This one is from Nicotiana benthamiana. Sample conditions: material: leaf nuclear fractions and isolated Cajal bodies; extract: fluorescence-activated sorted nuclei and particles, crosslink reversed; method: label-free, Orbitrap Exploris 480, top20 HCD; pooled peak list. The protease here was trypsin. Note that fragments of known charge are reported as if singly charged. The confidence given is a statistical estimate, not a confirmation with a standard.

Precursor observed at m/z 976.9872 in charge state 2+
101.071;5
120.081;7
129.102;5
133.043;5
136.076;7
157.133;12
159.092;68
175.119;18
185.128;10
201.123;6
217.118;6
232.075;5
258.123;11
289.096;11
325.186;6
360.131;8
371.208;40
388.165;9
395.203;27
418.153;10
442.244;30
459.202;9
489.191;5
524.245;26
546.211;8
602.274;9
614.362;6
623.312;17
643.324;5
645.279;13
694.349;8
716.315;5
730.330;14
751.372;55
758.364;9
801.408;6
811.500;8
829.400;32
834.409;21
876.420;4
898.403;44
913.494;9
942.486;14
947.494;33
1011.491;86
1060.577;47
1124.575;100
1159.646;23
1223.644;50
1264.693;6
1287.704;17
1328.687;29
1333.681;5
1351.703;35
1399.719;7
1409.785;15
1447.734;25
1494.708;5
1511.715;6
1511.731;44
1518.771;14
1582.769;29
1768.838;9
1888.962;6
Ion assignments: {"y6": 730.330, "y7 +V": 829.400, "y8 +L": 942.486, "y13": 1582.769, "b9": 1011.491, "b10 +L": 1124.575, "b11 +V": 1223.644, "y1-H2O": 129.102, "imm(F)": 120.081, "imm(Y)": 136.076}
Rank 1: EAIGEPREELVAYSDFK
Estimated confidence: 35%
Close rivals: HFPVAGC[+57.0215]SAPLQLERDR, probability 20%
Observed mass: 1951.960 Da